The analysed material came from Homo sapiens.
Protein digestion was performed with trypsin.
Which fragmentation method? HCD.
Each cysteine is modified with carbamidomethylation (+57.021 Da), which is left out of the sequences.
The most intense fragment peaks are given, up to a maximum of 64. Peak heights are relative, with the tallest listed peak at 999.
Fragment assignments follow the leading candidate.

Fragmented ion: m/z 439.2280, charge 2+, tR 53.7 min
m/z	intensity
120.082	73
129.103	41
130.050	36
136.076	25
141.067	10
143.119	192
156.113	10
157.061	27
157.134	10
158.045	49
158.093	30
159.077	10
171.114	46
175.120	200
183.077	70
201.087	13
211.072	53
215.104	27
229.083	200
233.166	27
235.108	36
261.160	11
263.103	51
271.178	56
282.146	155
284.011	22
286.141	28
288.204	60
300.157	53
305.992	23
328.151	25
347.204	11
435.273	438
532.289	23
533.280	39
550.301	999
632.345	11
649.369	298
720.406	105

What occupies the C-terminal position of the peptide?
Arginine (R).

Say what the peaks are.
175.120,y1
288.204,y2
435.273,y3
550.301,y4
649.369,y5
720.406,y6
158.045,b1
229.083,b2
328.151,b3
158.093,y1-17
271.178,y2-17
532.289,y4-18
632.345,y5-17
211.072,b2-18
130.050,a1
201.087,a2
300.157,a3
143.119,internal AV-28
171.114,internal AV
215.104,internal VD
233.166,internal FL-28
235.108,internal DF-28
261.160,internal FL
263.103,internal DF
286.141,internal AVD
120.082,immonium F

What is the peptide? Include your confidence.
[Acetyl]-DAVDFLR
Est. probability: 99%